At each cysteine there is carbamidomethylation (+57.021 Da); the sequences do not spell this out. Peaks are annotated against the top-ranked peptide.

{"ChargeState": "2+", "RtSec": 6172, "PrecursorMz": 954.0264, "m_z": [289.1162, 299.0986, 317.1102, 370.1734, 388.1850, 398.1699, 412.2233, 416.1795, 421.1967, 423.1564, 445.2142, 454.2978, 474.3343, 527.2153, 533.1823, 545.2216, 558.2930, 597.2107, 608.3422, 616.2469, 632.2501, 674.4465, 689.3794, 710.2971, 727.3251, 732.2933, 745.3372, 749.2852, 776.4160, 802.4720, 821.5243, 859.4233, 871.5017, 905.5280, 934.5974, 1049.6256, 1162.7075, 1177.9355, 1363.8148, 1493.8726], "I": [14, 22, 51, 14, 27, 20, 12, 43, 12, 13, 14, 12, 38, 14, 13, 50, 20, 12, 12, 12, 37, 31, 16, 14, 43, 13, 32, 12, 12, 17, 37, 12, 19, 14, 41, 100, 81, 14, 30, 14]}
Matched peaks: 474.3343 -> y4, 674.4465 -> y6 +SL, 821.5243 -> y7 +F, 934.5974 -> y8 +I, 1049.6256 -> y9 +N[Deamidated], 1162.7075 -> y10 +I, 317.1102 -> b3 +SDN, 416.1795 -> b4 +V, 545.2216 -> b5 +E, 632.2501 -> b6 +S, 745.3372 -> b7 +L, 299.0986 -> b3-H2O, 398.1699 -> b4-H2O, 527.2153 -> b5-H2O, 727.3251 -> b7-H2O, 289.1162 -> a3, 388.1850 -> a4
Putative peptide: SDNVESLIN[Deamidated]IFSLLITK
Certainty: 99%
Modifications: deamidation on N9
Calculated mass: 1906.0299 Da
Precursor error: +4.4 ppm
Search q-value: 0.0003
Neutral mass: 1906.038 Da

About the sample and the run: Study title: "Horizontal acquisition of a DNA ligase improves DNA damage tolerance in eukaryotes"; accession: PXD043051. The sample was obtained from Adineta vaga. Sample conditions: material: whole animal soluble protein extract. The enzyme used for digestion was trypsin. The mass spectrometer was timsTOF Pro.